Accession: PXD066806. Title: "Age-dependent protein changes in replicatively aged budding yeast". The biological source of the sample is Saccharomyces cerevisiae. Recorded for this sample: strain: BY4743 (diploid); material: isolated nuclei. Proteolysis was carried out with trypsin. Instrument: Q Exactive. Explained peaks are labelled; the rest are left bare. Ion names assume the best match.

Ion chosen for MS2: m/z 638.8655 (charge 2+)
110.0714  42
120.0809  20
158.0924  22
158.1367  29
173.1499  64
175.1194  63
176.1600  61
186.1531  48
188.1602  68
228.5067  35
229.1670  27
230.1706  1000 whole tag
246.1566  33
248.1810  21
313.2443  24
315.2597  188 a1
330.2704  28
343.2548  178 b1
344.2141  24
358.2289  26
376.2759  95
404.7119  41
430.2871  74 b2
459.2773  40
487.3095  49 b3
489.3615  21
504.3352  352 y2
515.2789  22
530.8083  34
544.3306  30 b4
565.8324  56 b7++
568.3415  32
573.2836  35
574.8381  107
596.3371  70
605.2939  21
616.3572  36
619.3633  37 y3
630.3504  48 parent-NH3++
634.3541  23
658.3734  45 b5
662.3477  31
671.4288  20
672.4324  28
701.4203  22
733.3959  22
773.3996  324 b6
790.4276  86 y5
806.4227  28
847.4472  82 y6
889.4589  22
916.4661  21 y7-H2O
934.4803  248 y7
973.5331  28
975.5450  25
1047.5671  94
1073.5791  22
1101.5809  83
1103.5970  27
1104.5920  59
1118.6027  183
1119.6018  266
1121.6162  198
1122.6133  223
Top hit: (tmt)-ISGGNDK(tmt)Q [confident]
Mods: a TMT 6/10/11-plex tag on the N-terminus and a TMT 6/10/11-plex tag on K7 | Chemical formula: C48[13C]8H95N13[15N]2O18 | Theoretical neutral mass: 1275.7189 Da | Precursor error: -1.9 ppm | Intensity explained: 52% | Bonds covered: 7 of 7 | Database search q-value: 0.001 | Protein's organism: Saccharomyces cerevisiae | Stretches of unproven order: none